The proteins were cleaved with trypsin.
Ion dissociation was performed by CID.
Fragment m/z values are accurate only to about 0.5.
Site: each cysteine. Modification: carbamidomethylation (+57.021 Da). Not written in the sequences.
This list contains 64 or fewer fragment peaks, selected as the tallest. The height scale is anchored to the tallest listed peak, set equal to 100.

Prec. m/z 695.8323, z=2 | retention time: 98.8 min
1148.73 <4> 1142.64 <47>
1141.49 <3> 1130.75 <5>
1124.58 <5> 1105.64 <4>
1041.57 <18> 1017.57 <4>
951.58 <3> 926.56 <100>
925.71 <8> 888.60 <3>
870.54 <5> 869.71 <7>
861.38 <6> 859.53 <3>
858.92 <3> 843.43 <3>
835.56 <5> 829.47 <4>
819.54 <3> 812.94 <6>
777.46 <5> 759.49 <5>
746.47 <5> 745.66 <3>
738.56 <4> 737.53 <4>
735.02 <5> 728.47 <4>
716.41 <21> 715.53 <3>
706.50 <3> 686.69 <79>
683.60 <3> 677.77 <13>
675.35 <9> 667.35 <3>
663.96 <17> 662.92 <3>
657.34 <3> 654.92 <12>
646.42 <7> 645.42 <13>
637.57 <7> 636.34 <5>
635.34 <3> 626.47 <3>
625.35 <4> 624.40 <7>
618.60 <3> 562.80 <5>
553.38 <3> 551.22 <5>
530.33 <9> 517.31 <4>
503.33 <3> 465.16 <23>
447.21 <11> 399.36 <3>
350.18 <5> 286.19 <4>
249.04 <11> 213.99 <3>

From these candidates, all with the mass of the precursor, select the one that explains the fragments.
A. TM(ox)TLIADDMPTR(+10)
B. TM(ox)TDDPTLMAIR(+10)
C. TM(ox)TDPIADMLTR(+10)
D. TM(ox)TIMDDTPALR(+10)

The answer is TM(ox)TDPIADMLTR(+10), option C. b and y ions matched: 8 for A, 7 for B, 16 for C and 8 for D.

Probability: 0.99
Identified fragments:
249.04	b2
286.19	y2
350.18	b3
399.36	y3
447.21	b4-H2O
465.16	b4
530.33	y4
645.42	y5
646.42	y5+i
657.34	b6-H2O
675.35	b6
686.69	p-H2O²⁺
716.41	y6
746.47	b7
829.47	y7
843.43	b8-H2O
861.38	b8
926.56	y8
1041.57	y9
1105.64	b10
1124.58	y10-H2O
1142.64	y10